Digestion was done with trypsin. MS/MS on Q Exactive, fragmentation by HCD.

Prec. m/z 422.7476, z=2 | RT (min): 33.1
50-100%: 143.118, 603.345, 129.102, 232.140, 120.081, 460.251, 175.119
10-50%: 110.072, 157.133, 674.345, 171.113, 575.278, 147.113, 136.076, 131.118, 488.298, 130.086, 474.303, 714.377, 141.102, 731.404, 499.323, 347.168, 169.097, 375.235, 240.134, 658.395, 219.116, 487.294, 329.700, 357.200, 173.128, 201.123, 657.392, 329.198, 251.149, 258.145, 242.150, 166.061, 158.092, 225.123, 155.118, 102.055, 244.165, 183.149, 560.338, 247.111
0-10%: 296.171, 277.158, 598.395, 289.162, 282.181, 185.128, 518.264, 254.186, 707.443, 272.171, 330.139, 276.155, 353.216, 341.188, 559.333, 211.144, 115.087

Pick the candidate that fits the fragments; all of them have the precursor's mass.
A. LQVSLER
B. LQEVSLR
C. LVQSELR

B. In terms of matched b and y ions, the counts are 4 for A, 6 for B and 2 for C.

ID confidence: confident, 99%
Peak labels: E immonium at 102.06, y1-NH3+ at 158.09, y1+ at 175.12, b2-NH3+ at 225.12, b2+ at 242.15, y6-H2O++ at 357.20, y3+ at 375.24, y4+ at 474.30, y5+ at 603.35, y6-NH3+ at 714.38, y6+ at 731.40